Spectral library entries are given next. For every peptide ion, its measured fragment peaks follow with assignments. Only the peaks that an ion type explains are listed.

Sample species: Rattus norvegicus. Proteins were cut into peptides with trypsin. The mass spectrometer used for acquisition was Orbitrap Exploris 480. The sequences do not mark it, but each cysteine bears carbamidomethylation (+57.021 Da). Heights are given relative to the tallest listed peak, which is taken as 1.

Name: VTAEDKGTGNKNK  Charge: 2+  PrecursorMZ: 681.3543
129.102=1.000 [y1-H2O+] 130.087=0.116 [y1-NH3+] 145.097=0.138 [TA-CO internal] 173.092=0.105 [TA internal] 173.128=0.556 [a2+] 201.124=0.398 [b2+] 254.150=0.387 [b3-H2O+] 261.155=0.487 [y2+] 302.135=0.122 [TAE internal] 401.204=0.123 [b4+]
481.255=0.140 [y9++] 572.292=0.127 [y11-H2O++] 572.789=0.175 [y11-NH3++] 581.295=0.403 [y11++] 599.792=0.149 [b12-NH3++] 608.302=0.264 [b12++] 623.311=0.123 [y12-NH3++] 631.820=0.883 [y12++] 672.347=0.324 [precursor-H2O++] 672.843=0.818 [precursor-NH3++]
718.384=0.546 [y7+] 846.480=0.343 [y8+] 961.509=0.326 [y9+] 973.463=0.136 [b10+] 1090.545=0.271 [y10+] 1101.556=0.174 [b11+] 1161.587=0.501 [y11+]
ID confidence: 99%

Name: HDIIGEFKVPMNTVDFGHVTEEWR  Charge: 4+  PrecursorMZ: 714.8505
120.081=1.000 [immonium F] 175.119=0.339 [y1+] 253.093=0.410 [b2+] 343.142=0.185 [PMN internal] 361.198=0.243 [y2+] 366.177=0.202 [b3+] 479.262=0.161 [b4+] 658.285=0.110 [PMNTVD internal] 665.324=0.339 [b6+] 720.329=0.416 [y5+]
784.404=0.166 [a7+] 812.394=0.330 [b7+] 819.399=0.356 [y6+] 940.491=0.121 [b8+] 956.458=0.144 [y7+] 1013.486=0.175 [y8+] 1021.546=0.170 [b9-H2O+] 1039.557=0.235 [b9+] 1160.554=0.250 [y9+] 1275.569=0.361 [y10+]
1374.642=0.171 [y11+] 1589.720=0.248 [y13+] 1817.825=0.675 [y15+]
ID confidence: 99%

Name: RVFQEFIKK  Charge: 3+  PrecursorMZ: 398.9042
120.081=0.853 [b2-NH3++] 129.102=1.000 [y1-H2O+] 147.113=0.159 [y1+] 228.181=0.092 [a2+] 256.177=0.260 [b2+] 268.183=0.033 [y4++] 275.208=0.179 [y2+] 375.253=0.070 [a3+] 388.291=0.065 [y3+] 403.245=0.269 [b3+]
531.304=0.129 [b4+] 535.360=0.093 [y4+] 632.351=0.041 [a5+] 660.349=0.075 [b5+] 664.400=0.055 [y5+] 775.432=0.049 [y6-NH3+]
ID confidence: 99%

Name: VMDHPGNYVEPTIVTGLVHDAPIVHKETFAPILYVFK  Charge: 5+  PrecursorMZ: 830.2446
120.081=0.543 [immonium F] 129.102=0.591 [y1-H2O+] 136.076=0.587 [immonium Y] 147.113=0.168 [y1+] 294.182=0.411 [y2+] 312.192=0.141 [PTI internal] 411.261=0.137 [PTIV internal] 483.202=0.118 [b4+] 751.316=0.220 [b7+] 879.534=0.145 [y7+]
886.386=0.351 [a8+] 914.382=1.000 [b8+] 970.216=0.129 [y26+++] 987.066=0.093 [y17++] 1013.448=0.373 [b9+] 1045.581=0.196 [y28+++] 1088.035=0.132 [b20++] 1142.488=0.287 [b10+] 1198.680=0.138 [y10+] 1327.725=0.183 [y11+]
1455.828=0.091 [y12+] 1902.099=0.124 [y16+] 2225.213=0.193 [y19+] 2324.279=0.147 [y20+] 2494.388=0.143 [y22+] 2595.430=0.131 [y23+] 2694.489=0.144 [y24+] 3005.682=0.258 [y27+]
ID confidence: 90%